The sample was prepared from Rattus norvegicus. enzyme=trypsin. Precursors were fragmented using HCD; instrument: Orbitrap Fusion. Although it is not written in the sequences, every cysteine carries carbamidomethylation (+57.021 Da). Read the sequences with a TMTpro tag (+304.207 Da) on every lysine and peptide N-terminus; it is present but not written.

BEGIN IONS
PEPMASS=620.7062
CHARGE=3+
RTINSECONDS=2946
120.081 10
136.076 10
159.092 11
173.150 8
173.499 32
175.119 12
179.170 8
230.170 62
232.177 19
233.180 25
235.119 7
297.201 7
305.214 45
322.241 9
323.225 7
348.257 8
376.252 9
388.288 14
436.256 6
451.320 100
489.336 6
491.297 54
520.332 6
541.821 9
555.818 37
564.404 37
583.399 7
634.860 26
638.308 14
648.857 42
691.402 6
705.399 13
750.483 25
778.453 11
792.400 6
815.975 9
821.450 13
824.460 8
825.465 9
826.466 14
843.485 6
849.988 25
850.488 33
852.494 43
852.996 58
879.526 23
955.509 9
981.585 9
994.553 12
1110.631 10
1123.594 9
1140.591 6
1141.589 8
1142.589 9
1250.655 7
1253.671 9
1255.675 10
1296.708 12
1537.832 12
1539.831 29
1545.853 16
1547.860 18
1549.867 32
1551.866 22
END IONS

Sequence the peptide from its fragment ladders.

The precursor sits at m/z 620.7062 with charge 3+, so the neutral mass is 1859.097 Da.

y series, reading in from the C-terminus, initial value water plus a proton (19.018):
y1 451.320: +432.302 = K(+304.21)
y2 564.404: +113.084 = L/I
y3 750.483: +186.079 = W
y4 879.526: +129.043 = E
y5 994.553: +115.027 = D
y6 1123.594: +129.041 = E
Difference between MH+ and the last y ion: 736.51 = K(+304.21) with the terminal +304.21

b series from the N-terminal end, starting value H+ (1.007):
b 981.585: +980.578 = an open gap
b 1110.631: +129.046 = E
b 1296.708: +186.077 = W
What remains between the final b ion and the whole peptide (MH+, less water)? 545.39 = a gap that fits K(+304.21) + L/I (order open)

The sequence assigned to this spectrum is KEDEWIK, and its computed mass is 1859.097 Da. These steps cannot tell L from I.

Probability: 0.99
Fragment ions:
159.092	Imm-W
305.214	intact tag
451.320	y1
491.297	b3(2+)
555.818	b4(2+)
564.404	y2
648.857	b5(2+)
705.399	b6(2+)
750.483	y3
879.526	y4
981.585	b3
994.553	y5
1110.631	b4
1123.594	y6
1296.708	b5